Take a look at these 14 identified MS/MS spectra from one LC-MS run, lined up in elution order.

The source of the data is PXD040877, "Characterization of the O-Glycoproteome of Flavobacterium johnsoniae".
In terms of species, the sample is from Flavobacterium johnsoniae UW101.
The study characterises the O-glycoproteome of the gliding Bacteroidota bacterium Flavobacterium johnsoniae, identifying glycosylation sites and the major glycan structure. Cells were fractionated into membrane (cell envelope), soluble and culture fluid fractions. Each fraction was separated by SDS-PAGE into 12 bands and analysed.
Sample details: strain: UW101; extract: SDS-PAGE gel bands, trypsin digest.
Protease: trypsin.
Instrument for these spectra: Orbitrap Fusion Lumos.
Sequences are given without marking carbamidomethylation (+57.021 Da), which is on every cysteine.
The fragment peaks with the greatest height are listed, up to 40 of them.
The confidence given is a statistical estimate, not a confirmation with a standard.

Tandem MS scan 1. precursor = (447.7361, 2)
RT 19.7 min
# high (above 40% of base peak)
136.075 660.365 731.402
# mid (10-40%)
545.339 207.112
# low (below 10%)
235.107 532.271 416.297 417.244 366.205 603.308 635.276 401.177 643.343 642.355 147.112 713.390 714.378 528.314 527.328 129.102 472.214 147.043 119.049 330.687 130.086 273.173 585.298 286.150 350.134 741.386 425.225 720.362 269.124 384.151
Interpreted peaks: 147.112 y1; 416.297 y3; 545.339 y4; 273.173 y4^2; 660.365 y5; 330.687 y5^2; 731.402 y6; 366.205 y6^2; 235.107 b2; 350.134 b3; 635.276 b5; 129.102 y1-18; 130.086 y1-17; 527.328 y4-18; 528.314 y4-17; 642.355 y5-18; 643.343 y5-17; 713.390 y6-18; 714.378 y6-17; 207.112 a2; 286.150 internal ER; 401.177 internal DER; 472.214 internal ADER; 136.075 imm(Y)
Sequences that fit: {"YADERIK": "99%"}
Molecular formula: C39H63N11O13
Stretches of unproven order: none

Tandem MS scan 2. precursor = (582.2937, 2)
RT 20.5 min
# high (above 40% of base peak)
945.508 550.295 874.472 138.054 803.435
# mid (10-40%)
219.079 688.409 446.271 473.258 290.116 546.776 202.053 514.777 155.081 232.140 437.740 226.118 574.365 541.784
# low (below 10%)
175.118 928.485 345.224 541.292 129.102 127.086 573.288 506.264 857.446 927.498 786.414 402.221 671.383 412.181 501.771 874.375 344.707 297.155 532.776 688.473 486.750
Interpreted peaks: 175.118 y1; 232.140 y2; 345.224 y3; 446.271 y4; 574.365 y5; 688.409 y6; 344.707 y6^2; 803.435 y7; 402.221 y7^2; 874.472 y8; 437.740 y8^2; 945.508 y9; 473.258 y9^2; 546.776 y10^2; 219.079 b2; 290.116 b3; 671.383 y6-17; 786.414 y7-17; 857.446 y8-17; 927.498 y9-18; 928.485 y9-17; 514.777 y10-64^2; 155.081 b2-64; 226.118 b3-64; 297.155 b4-64; 412.181 b5-64; 550.295 precursor-64^2; 573.288 precursor-18^2
Sequences that fit: {"AM(+15.99)AADNKTIGR": "99%"}
Molecular formula: C46H82N16O17S
Stretches of unproven order: none

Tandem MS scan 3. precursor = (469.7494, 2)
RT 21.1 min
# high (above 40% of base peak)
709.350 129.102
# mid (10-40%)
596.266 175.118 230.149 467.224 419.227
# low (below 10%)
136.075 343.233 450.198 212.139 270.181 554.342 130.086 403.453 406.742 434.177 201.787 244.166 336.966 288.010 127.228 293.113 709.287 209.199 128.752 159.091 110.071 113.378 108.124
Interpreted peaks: 175.118 y1; 467.224 y3; 596.266 y4; 709.350 y5; 419.227 y6^2; 230.149 b2; 343.233 b3; 450.198 y3-17; 212.139 b2-18; 293.113 internal EY; 136.075 imm(Y)
Sequences that fit: {"TKLEYER": "99%"}
Molecular formula: C41H67N11O14
Stretches of unproven order: Y5-E6

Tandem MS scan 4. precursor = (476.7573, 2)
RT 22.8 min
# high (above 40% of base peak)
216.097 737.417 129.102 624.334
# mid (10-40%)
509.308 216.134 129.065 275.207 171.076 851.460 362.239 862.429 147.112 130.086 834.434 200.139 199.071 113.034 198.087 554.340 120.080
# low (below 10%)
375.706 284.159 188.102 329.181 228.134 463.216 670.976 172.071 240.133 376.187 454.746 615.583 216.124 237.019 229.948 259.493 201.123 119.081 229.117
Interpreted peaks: 147.112 y1; 275.207 y2; 362.239 y3; 509.308 y4; 624.334 y5; 737.417 y6; 851.460 y7; 216.097 b2; 329.181 b3; 129.102 y1-18; 130.086 y1-17; 834.434 y7-17; 198.087 b2-18; 199.071 b2-17; 188.102 a2; 200.139 internal NL-28; 201.123 internal LD-28; 216.134 internal SK; 228.134 internal NL; 229.117 internal LD; 376.187 internal LDF; 463.216 internal LDFS; 120.080 imm(F)
Sequences that fit: {"TNLDFSKK": "99%"}
Molecular formula: C42H69N11O14
Stretches of unproven order: none

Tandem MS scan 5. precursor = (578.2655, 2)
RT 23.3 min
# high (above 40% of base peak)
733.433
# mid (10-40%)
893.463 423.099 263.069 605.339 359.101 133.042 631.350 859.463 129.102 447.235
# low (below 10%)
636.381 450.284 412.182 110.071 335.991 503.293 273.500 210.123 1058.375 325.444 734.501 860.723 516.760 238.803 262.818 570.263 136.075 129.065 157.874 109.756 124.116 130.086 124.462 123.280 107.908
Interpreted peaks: 450.284 y3; 636.381 y5; 733.433 y6; 893.463 y7; 447.235 y7^2; 263.069 b2; 423.099 b3; 129.102 y1-18; 130.086 y1-17; 359.101 b3-64; 133.042 imm(C(cam))
Sequences that fit: {"M(+15.99)DCPSVFRK": "99%"}
Molecular formula: C48H78N14O15S2
Stretches of unproven order: M1-D2, S5-V6, F7-K9

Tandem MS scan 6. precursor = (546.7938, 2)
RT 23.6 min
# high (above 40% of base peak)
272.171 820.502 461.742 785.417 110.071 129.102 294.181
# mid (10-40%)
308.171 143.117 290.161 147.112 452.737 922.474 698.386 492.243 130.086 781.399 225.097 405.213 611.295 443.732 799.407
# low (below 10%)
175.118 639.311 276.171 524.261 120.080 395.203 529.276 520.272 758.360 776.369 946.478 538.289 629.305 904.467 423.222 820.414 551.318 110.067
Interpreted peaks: 147.112 y1; 294.181 y2; 423.222 y3; 551.318 y4; 698.386 y5; 785.417 y6; 922.474 y7; 461.742 y7^2; 308.171 b3; 395.203 b4; 799.407 b7; 946.478 b8; 129.102 y1-18; 130.086 y1-17; 276.171 y2-18; 405.213 y3-18; 904.467 y7-18; 452.737 y7-18^2; 290.161 b3-18; 524.261 b5-18; 781.399 b7-18; 143.117 a2; 225.097 internal HS; 492.243 internal SFKE; 110.071 imm(H); 120.080 imm(F)
Sequences that fit: {"GIHSFKEFK": "99%"}
Molecular formula: C52H77N13O13
Stretches of unproven order: G1-I2

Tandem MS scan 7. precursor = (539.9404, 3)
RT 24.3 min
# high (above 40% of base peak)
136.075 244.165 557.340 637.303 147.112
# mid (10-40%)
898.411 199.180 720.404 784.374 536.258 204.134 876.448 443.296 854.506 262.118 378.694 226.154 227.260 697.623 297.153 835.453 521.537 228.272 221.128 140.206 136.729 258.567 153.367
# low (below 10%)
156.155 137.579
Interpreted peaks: 147.112 y1; 244.165 y2; 443.296 y4; 557.340 y5; 720.404 y6; 536.258 b5; 637.303 b6; 784.374 b7; 898.411 b8; 226.154 y2-18; 262.118 internal FN; 136.075 imm(Y)
Sequences that fit: {"GNNHLTFNYNAKPK": "99%"}
Molecular formula: C72H108N22O21
Stretches of unproven order: G1-L5, A11-K12

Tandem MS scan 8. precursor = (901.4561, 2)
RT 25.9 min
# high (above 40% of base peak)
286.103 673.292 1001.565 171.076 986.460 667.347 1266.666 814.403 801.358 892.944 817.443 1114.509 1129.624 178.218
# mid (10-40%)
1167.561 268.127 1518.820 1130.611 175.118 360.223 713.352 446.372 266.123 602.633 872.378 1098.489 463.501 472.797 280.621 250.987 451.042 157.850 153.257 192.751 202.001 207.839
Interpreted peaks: 360.223 y3; 817.443 y7; 1001.565 y9; 1129.624 y10; 1266.666 y11; 673.292 b6; 801.358 b7; 872.378 b8; 1114.509 b10; 1167.561 b11-18; 892.944 precursor-17^2
Sequences that fit: {"YSDGLHQAIEAKENVK": "90%"}
Molecular formula: C78H124N22O27
Stretches of unproven order: Y1-L5, A11-E13, N14-K16

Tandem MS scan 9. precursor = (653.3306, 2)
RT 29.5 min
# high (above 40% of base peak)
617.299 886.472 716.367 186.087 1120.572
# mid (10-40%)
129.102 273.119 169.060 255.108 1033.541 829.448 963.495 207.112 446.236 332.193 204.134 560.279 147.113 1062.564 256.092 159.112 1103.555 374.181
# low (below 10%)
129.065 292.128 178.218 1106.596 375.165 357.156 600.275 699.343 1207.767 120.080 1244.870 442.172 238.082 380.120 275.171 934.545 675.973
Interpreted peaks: 147.113 y1; 204.134 y2; 275.171 y3; 332.193 y4; 446.236 y5; 560.279 y6; 617.299 y7; 716.367 y8; 829.448 y9; 886.472 y10; 1033.541 y11; 1120.572 y12; 186.087 b2; 273.119 b3; 129.102 y1-18; 600.275 y7-17; 699.343 y8-17; 1103.555 y12-17; 169.060 b2-17; 255.108 b3-18; 256.092 b3-17; 129.065 internal GA; 292.128 internal SFG; 120.080 imm(F)
Sequences that fit: {"GQSFGLVGNNGAGK": "99%"}
Molecular formula: C55H88N18O19
Stretches of unproven order: G1-Q2

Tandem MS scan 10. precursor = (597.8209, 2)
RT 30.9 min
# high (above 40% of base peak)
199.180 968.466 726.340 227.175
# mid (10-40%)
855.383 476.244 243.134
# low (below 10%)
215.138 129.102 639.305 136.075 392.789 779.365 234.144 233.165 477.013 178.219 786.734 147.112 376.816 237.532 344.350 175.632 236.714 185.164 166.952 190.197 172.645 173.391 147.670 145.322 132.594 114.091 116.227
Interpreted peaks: 147.112 y1; 234.144 y2; 476.244 y4; 639.305 y5; 726.340 y6; 855.383 y7; 968.466 y8; 227.175 b2; 129.102 y1-18; 199.180 a2; 215.138 internal LE-28; 243.134 internal LE; 136.075 imm(Y)
Sequences that fit: {"LILESYNQSK": "99%"}
Molecular formula: C53H87N13O18
Stretches of unproven order: N7-Q8

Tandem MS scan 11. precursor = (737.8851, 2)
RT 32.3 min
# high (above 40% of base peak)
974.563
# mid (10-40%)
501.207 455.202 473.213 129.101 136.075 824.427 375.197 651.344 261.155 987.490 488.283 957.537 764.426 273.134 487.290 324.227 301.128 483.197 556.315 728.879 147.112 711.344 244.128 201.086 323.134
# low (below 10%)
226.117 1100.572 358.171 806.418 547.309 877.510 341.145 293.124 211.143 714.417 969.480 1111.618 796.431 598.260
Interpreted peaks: 147.112 y1; 261.155 y2; 375.197 y3; 488.283 y4; 651.344 y5; 764.426 y6; 877.510 y7; 974.563 y8; 1111.618 y9; 556.315 y9^2; 201.086 b2; 501.207 b4; 598.260 b5; 711.344 b6; 824.427 b7; 987.490 b8; 1100.572 b9; 129.101 y1-18; 244.128 y2-17; 358.171 y3-17; 957.537 y8-17; 483.197 b4-18; 806.418 b7-18; 969.480 b8-18; 473.213 a4; 796.431 a7; 728.879 precursor-18^2; 211.143 internal PI; 273.134 internal YH-28; 301.128 internal YH; 324.227 internal PIL; 487.290 internal PILY; 714.417 internal PILYLN; 136.075 imm(Y)
Sequences that fit: {"EAYHPILYLNNK": "99%"}
Molecular formula: C69H103N17O19
Stretches of unproven order: E1-A2

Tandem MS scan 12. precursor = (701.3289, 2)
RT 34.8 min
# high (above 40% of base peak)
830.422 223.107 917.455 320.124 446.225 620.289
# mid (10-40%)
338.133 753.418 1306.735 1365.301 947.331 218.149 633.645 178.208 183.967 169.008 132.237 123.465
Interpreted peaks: 446.225 y4; 620.289 y6; 830.422 y8; 917.455 y9; 338.133 b3; 320.124 b3-18; 223.107 a2
Sequences that fit: {"SYSFSPISSPDSK": "90%"}
Molecular formula: C62H92N14O23
Stretches of unproven order: S1-S3, P6-I7, P10-K13

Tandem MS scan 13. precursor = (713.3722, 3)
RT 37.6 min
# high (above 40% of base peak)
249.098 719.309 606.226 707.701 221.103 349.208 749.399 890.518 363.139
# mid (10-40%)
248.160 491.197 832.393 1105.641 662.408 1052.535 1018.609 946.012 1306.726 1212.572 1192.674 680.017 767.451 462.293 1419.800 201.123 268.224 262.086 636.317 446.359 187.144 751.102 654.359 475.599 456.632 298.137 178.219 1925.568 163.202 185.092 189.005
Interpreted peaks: 248.160 y2; 349.208 y3; 462.293 y4; 662.408 y6; 890.518 y8; 1018.609 y9; 1105.641 y10; 1192.674 y11; 1306.726 y12; 1419.800 y13; 249.098 b2; 363.139 b3; 491.197 b4; 606.226 b5; 719.309 b6; 832.393 b7; 221.103 a2; 707.701 precursor-17^3; 201.123 internal TV
Sequences that fit: {"(-17.03)-QHNQDLINSSKDLTVLTTK": "99%"}
Molecular formula: C91H152N26O33
Stretches of unproven order: Q1-H2, D12-L13, T14-V15, T18-K19

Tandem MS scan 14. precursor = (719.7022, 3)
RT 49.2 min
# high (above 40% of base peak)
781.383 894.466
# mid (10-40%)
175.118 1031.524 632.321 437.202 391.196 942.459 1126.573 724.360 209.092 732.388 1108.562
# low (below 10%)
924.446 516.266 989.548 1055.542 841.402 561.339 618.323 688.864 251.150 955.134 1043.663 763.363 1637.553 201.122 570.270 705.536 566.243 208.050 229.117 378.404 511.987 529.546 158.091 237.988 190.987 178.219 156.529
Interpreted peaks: 175.118 y1; 724.360 y6; 781.383 y7; 391.196 y7^2; 894.466 y8; 1031.524 y9; 516.266 y9^2; 732.388 y13^2; 209.092 b2; 437.202 b4; 566.243 b5; 841.402 b7; 942.459 b8; 1055.542 b9; 1126.573 b10; 632.321 b11^2; 688.864 b12^2; 158.091 y1-17; 763.363 y7-18; 924.446 b8-18; 1108.562 b10-18; 201.122 internal LS; 229.117 internal LD; 251.150 internal HI
Sequences that fit: {"(-17.03)-QPLDEKFTLAHIGSFLSDR": "99%"}
Molecular formula: C98H149N25O30
Stretches of unproven order: Q1-P2, L3-D4, S14-D18